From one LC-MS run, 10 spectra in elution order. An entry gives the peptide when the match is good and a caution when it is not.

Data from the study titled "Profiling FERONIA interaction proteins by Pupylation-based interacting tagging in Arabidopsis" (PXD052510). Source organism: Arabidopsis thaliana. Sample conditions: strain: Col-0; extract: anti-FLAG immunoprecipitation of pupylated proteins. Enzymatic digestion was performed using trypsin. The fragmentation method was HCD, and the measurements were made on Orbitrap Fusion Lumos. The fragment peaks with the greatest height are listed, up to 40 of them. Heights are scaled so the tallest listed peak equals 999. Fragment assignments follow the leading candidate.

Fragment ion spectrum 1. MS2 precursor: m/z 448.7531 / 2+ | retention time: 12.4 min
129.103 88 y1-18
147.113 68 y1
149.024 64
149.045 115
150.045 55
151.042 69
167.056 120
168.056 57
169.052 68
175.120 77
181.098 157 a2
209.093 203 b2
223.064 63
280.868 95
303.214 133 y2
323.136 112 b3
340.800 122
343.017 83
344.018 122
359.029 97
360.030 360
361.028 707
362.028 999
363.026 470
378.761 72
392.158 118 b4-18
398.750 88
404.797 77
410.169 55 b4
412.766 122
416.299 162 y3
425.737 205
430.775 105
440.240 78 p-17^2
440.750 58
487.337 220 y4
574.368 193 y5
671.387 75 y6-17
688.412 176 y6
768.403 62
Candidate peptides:
- [Gln->pyro-Glu]-QPNSAIRK - 99%

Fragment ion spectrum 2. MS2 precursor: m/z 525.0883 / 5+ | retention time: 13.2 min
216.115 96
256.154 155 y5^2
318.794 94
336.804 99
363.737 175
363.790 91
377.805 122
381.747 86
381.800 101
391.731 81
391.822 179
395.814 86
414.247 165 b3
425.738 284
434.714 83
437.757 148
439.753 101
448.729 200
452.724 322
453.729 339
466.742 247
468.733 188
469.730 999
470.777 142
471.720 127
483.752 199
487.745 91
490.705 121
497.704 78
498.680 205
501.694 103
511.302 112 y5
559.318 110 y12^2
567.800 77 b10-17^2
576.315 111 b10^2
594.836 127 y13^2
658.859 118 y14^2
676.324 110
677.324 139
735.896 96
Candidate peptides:
- RKEDTPKPAQPGQAPRPAGGAPAAPR - 60%

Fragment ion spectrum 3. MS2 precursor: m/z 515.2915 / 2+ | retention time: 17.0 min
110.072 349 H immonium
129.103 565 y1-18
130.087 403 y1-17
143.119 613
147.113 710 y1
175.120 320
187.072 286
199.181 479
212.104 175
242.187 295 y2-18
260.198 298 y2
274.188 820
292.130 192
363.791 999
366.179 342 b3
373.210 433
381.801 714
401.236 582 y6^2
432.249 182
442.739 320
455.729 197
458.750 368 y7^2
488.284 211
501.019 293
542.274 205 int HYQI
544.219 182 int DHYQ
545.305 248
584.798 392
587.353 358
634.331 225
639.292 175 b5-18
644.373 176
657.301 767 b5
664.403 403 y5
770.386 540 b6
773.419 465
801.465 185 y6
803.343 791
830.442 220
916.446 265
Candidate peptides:
- LDHYQILK - 99%

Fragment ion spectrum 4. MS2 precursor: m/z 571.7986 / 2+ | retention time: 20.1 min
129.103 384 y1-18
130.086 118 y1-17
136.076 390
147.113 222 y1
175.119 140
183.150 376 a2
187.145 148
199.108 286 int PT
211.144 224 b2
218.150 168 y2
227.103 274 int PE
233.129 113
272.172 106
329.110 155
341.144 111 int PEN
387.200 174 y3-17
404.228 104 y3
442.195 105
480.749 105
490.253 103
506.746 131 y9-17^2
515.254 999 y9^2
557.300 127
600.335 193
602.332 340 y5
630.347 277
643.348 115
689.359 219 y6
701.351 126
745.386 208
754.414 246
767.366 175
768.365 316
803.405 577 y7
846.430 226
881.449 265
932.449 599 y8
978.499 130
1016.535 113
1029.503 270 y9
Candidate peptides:
- LPENSPTWAK - 99%

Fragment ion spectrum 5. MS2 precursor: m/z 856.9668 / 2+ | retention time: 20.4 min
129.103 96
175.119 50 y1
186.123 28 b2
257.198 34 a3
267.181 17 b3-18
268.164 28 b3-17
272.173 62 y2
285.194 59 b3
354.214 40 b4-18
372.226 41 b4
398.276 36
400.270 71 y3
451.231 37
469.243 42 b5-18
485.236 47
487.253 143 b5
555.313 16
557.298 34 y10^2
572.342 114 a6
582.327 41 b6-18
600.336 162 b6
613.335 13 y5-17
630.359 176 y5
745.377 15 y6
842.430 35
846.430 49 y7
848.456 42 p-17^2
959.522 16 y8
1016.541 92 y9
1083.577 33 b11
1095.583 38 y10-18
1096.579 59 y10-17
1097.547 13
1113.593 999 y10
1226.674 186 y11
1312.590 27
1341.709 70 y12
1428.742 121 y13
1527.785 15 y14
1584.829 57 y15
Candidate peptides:
- KGVSDLPGLTDTEKPR - 99%

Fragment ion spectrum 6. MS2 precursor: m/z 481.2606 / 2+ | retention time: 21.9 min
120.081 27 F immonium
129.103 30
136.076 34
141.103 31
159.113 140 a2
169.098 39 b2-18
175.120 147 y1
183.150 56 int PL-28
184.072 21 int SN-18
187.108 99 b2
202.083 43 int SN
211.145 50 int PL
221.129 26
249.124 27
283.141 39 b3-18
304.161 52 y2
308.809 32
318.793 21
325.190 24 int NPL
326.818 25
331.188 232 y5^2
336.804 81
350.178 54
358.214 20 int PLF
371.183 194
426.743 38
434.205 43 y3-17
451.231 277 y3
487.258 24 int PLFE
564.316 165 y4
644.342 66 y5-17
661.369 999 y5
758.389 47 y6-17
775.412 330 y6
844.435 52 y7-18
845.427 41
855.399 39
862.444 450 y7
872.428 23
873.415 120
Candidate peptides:
- VSNPLFER - 99%

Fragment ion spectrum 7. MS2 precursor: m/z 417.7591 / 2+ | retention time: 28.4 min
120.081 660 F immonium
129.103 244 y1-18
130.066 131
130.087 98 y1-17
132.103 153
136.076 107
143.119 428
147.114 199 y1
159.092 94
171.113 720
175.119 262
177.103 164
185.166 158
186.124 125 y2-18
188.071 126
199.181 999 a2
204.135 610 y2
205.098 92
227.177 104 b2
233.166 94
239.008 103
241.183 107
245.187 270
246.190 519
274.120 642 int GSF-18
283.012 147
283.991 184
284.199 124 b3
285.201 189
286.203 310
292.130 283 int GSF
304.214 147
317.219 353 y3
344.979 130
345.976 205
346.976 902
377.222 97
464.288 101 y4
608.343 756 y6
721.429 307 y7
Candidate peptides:
- LLGSFLGK - 99%

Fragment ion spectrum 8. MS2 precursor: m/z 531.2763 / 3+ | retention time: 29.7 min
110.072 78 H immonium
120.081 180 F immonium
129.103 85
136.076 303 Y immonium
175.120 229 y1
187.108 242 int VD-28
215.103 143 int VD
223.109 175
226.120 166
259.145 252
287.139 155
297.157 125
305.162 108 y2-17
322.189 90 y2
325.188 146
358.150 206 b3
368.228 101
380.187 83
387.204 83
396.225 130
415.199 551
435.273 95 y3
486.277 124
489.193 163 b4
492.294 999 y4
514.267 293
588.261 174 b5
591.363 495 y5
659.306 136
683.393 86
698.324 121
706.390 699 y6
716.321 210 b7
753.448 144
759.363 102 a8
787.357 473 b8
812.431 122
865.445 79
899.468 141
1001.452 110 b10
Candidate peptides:
- GYHMVAGAVDVGLFR - 99%

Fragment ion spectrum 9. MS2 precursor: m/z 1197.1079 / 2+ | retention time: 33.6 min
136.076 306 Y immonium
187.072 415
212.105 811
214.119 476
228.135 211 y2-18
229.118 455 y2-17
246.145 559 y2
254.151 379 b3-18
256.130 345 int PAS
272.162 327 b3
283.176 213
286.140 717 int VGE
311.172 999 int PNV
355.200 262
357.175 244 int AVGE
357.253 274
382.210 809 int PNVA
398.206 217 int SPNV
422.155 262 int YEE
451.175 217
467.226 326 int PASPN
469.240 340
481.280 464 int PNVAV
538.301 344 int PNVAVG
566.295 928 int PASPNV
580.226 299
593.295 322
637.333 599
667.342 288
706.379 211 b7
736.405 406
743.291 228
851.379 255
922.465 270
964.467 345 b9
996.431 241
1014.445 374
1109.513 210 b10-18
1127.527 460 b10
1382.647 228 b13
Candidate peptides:
- ITGITGYEEYPASPNVAVGEVNL - 90%

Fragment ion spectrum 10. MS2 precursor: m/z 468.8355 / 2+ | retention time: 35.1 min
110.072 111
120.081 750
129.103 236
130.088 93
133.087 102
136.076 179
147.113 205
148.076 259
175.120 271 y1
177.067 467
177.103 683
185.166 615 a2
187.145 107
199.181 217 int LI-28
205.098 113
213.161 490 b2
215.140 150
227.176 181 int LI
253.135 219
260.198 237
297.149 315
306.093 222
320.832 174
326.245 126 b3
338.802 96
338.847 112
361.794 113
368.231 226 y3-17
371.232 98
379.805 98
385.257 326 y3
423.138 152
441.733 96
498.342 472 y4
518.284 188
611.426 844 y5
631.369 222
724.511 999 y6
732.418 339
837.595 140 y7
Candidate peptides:
- VLILLPLR - 99%